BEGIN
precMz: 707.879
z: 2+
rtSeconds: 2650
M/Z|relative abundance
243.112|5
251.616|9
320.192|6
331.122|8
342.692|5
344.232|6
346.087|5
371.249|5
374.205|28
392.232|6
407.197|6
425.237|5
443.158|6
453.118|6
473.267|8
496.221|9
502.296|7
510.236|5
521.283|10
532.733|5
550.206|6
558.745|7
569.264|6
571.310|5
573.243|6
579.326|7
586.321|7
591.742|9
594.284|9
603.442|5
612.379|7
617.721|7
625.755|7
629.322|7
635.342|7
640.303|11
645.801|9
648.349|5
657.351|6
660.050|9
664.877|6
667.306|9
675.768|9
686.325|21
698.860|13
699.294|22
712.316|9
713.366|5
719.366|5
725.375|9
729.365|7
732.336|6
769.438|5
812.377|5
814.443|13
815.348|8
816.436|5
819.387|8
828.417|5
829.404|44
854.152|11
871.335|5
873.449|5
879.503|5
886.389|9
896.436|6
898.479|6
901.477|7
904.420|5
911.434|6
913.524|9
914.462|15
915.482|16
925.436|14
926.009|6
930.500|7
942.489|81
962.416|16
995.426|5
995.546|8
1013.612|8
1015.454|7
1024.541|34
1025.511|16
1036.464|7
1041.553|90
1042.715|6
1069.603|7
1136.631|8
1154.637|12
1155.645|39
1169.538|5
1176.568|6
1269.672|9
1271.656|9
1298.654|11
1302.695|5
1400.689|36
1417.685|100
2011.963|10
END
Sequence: LKQESDQLVLNQ
How sure: likely, 75%
Neutral mass: 1413.743 Da
What each peak is: 374.21 (y3), 473.27 (y4), 586.32 (b5), 829.40 (b7), 942.49 (b8), 1041.55 (b9), 521.28 (b9^2), 1154.64 (b10), 898.48 (y8-H2O), 812.38 (b7-NH3), 1024.54 (b9-NH3), 1136.63 (b10-H2O), 331.12 (internal SDQ)

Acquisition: In terms of species, the sample is from Homo sapiens. Sample details: material: esophageal biopsy. Protease for the digest: trypsin. The instrument in this experiment was timsTOF Pro 2.